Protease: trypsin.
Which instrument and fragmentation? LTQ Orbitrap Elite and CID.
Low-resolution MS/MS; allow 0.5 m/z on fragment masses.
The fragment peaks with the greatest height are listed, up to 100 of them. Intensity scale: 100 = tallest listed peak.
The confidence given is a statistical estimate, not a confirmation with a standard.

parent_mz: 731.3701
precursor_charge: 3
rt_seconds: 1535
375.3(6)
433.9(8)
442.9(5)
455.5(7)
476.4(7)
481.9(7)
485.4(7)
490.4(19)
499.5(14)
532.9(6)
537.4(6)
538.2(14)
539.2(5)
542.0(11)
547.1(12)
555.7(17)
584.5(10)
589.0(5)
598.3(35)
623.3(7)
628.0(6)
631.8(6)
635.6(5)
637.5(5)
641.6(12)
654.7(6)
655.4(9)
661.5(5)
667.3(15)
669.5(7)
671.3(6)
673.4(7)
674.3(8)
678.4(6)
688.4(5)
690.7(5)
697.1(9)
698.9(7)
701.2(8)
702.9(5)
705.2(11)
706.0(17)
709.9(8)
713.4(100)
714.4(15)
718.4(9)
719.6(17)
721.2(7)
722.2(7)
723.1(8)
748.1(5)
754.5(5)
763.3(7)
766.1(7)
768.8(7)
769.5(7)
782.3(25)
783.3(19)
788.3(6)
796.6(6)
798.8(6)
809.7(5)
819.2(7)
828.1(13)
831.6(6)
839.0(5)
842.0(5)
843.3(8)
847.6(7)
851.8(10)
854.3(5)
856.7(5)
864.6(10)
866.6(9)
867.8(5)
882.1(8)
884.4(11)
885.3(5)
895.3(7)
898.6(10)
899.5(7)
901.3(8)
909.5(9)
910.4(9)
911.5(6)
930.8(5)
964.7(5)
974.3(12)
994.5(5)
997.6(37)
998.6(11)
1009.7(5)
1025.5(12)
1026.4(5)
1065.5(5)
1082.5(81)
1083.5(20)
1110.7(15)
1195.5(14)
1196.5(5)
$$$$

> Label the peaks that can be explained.
538.2 y4 | 667.3 y5 | 782.3 y6 | 910.4 y7 | 1025.5 y8 | 1082.5 y9 | 542.0 y9++ | 1195.5 y10 | 598.3 y10++ | 655.4 b6 | 884.4 b8 | 997.6 b9 | 499.5 b9++ | 1110.7 b10 | 555.7 b10++ | 584.5 b11++ | 706.0 b13++ | 828.1 b15++ | 909.5 b16++ | 490.4 b9-H2O++ | 539.2 y4 iso1 | 885.3 b8 iso1 | 911.5 y7 iso1 | 998.6 b9 iso1 | 1026.4 y8 iso1 | 1083.5 y9 iso1 | 1196.5 y10 iso1

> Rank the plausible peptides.
KVLNEAQTLIGDQDEYEAR, probability 99%

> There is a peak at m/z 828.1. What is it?
The signal at m/z 828.1 corresponds to b15++, namely the first 15 residues (KVLNEAQTLIGDQDE), charge 2+.

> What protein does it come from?
Thymidine kinase (tdk, Q4A977, Mesomycoplasma hyopneumoniae), residues 159 to 177.